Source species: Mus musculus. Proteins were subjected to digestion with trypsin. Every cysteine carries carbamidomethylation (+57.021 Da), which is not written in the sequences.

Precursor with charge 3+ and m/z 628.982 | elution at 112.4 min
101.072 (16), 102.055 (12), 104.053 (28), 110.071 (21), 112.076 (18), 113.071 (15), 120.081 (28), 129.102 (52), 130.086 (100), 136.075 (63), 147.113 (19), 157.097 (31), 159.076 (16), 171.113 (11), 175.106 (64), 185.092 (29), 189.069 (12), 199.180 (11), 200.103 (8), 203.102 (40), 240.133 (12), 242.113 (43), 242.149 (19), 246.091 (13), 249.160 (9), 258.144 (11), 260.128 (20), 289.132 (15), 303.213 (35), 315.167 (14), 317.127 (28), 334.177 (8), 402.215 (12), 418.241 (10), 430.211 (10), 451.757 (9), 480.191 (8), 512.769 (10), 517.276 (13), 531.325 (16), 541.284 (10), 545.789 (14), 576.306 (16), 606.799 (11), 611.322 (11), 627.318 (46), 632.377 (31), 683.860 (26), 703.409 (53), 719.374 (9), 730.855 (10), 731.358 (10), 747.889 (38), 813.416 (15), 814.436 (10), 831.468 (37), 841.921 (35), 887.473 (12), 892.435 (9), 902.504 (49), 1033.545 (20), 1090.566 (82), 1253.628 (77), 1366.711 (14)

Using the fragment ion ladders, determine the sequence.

Precursor: m/z 628.982; charge: 3+; neutral mass: 1883.924 Da.

Reading the y ions from the C-terminus, with water plus a proton (19.018) as the start:
y1 147.113: +128.095 = K
y2 303.213: +156.100 = R
y3 418.241: +115.028 = D
y4 531.325: +113.084 = L/I
y5 632.377: +101.052 = T
y6 703.409: +71.032 = A
y7 831.468: +128.059 = Q
y8 902.504: +71.036 = A
y9 1033.545: +131.041 = M
y10 1090.566: +57.021 = G
y11 1253.628: +163.062 = Y
y12 1366.711: +113.083 = L/I
Last y ion to MH+: 518.22 = residues left unassigned

Sequence with mass gaps: <gap 518.22>LYGMAQATLDRK. Read L as L or I.

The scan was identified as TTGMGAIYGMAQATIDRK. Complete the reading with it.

518.22 Da is TTGMGA, whose residues add up to 518.216.
The whole peptide comes to 1883.923 Da, against 1883.924 measured.

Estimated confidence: 0.99
Assignments: y1-NH3 at 130.086 | y10 at 1090.566 | y11 at 1253.628 | a2 at 175.106 | imm(Y) at 136.075 | y6 at 703.409 | y1-H2O at 129.102 | y8 at 902.504 | y11++ at 627.318 | b3-H2O at 242.113 | b2 at 203.102 | y14++ at 747.889 | y7 at 831.468 | y2 at 303.213 | y16++ at 841.921 | y5 at 632.377 | b2-H2O at 185.092 | internal GMGA at 317.127 | imm(M) at 104.053 | y12++ at 683.860 | y9 at 1033.545 | internal GAI at 242.149 | y1 at 147.113 | imm(Q) at 101.072 | y4 at 531.325 | internal TG at 159.076 | y15++ at 813.416 | y12 at 1366.711 | y10++ at 545.789 | y9++ at 517.276 | internal GMG at 246.091 | internal GM at 189.069 | y7-NH3 at 814.436 | y3 at 418.241 | y8++ at 451.757 | y17++ at 892.435 | y13++ at 719.374 | internal AQ at 200.103 | internal IYG at 334.177